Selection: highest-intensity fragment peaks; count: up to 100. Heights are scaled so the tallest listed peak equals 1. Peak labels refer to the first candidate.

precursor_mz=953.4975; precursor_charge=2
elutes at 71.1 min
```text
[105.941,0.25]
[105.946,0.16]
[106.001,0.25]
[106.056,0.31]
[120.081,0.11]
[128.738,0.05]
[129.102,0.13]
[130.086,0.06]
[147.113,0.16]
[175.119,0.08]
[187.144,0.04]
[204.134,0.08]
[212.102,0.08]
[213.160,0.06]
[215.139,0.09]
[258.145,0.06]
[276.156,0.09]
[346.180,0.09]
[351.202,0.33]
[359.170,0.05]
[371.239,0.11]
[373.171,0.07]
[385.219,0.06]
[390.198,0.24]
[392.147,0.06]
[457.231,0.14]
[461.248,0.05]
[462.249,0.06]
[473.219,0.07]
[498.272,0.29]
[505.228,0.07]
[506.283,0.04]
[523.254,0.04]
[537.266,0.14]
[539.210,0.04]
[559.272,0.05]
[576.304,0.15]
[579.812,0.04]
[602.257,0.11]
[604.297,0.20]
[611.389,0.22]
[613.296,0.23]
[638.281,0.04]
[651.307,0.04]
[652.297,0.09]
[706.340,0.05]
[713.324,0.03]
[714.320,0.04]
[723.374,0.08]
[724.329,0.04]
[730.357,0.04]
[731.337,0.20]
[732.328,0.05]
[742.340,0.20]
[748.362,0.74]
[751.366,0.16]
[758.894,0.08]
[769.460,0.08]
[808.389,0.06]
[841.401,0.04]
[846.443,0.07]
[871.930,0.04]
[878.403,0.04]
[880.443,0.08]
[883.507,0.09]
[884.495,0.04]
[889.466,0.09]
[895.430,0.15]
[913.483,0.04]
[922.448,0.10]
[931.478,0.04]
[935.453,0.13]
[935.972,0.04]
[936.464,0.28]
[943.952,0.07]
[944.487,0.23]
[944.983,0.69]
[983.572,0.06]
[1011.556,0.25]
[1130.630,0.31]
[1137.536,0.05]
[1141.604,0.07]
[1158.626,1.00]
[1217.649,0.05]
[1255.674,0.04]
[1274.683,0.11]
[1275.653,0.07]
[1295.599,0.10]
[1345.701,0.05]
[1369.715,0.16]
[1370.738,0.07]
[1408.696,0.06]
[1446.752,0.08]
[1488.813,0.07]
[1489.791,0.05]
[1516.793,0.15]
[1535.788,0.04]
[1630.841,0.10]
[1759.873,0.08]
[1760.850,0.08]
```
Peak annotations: y1 +K = 147.11 | y2 +E = 276.16 | y3 +N = 390.20 | y4 +F = 537.27 | y5 +N = 651.31 | y6 +P = 748.36 | y7 +F = 895.43 | y9 +NQ = 1137.54 | y11 +GT = 1295.60 | y12 +L = 1408.70 | b3 +REV = 385.22 | b5 +LL = 611.39 | b7 +GT = 769.46 | b8 +N = 883.51 | b9 +Q = 1011.56 | b9²⁺ = 506.28 | b10 +F = 1158.63 | b10²⁺ = 579.81 | b11 +P = 1255.67 | b12 +N = 1369.72 | b13 +F = 1516.79 | b13²⁺ = 758.89 | b14 +N = 1630.84 | b15 +E = 1759.87 | b15²⁺ = 880.44 | y1-H2O = 129.10 | y1-NH3 = 130.09 | y2-H2O = 258.15 | y3-NH3 = 373.17 | y6-H2O = 730.36 | y6-NH3 = 731.34 | y7-NH3 = 878.40 | b10-NH3 = 1141.60 | b15-NH3²⁺ = 871.93 | a10 = 1130.63 | parent-H2O²⁺ = 944.49 | parent-NH3²⁺ = 944.98 | int(PN) = 212.10 | int(VL) = 213.16 | int(FPN) = 359.17 | int(PNFNE) = 602.26 | imm(F) = 120.08
Potential peptides:
1. REVLLGTNQFPNFNEK	99%
Modifications: none; Mass error: +3.1 ppm; Share of listed intensity explained: 53%; Neutral mass: 1904.980 Da; Order not fixed by the main ion series: R1-V3, G6-T7

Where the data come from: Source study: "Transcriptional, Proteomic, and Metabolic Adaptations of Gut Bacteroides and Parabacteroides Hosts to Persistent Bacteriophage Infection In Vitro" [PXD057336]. Digestion was done with trypsin. The instrument in this experiment was Orbitrap Exploris 480; ions were fragmented by HCD.